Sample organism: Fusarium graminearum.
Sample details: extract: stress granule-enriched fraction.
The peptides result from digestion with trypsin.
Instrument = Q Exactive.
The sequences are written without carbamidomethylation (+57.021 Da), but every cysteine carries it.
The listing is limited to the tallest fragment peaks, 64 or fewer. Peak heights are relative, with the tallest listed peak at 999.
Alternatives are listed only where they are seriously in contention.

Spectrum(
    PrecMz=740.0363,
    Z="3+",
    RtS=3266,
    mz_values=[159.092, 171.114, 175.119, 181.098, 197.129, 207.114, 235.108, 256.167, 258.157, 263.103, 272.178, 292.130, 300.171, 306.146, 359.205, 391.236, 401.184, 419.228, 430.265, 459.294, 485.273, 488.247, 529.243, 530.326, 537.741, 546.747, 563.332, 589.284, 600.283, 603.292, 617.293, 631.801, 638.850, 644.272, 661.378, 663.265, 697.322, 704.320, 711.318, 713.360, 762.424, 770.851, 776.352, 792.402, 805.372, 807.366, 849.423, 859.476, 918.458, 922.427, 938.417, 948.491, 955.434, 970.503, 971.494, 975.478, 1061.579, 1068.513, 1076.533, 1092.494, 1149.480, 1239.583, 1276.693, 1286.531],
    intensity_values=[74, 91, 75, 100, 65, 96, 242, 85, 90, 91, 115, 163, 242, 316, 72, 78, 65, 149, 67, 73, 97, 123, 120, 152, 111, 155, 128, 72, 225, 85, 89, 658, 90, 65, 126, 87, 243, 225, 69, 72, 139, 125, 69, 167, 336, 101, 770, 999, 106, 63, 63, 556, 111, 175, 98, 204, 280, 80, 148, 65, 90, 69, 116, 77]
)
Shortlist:
* LWYSQYGGLYQPTMAQAIK [0.90]
Chemical formula: C104H152N24O28S
Mass error: -2.6 ppm
Share of listed intensity explained: 27%
Protein: Tafazzin family protein (FUG_LOCUS541843, A0A2H3HE20)
Residues: 125-143
Protein's organism: Gibberella zeae
Precursor neutral mass: 2217.087 Da
Order taken from the database: L1-W2, Y3-G8, Y10-Q11, Q16-K19
Fragment annotation: 859.476 (y8) | 300.171 (b2) | 600.283 (internal PTMAQA) | 970.503 (y9-NH3) | 530.326 (y5) | 762.424 (y7) | 661.378 (y6) | 529.243 (internal PTMAQ) | 272.178 (a2) | 955.434 (b8) | 1068.513 (b9) | 159.092 (Imm-W) | 459.294 (y4) | 401.184 (internal PTMA) | 938.417 (b8-NH3)
Further peaks fit a co-eluting peptide: YAALLVGGGDFQLR, charge 2, m/z 740.40; its peaks: 175.119 (y1) | 235.108 (b2) | 306.146 (b3) | 419.228 (b4) | 563.332 (y4) | 792.402 (y7) | 849.423 (y8) | 948.491 (y9) | 1061.579 (y10)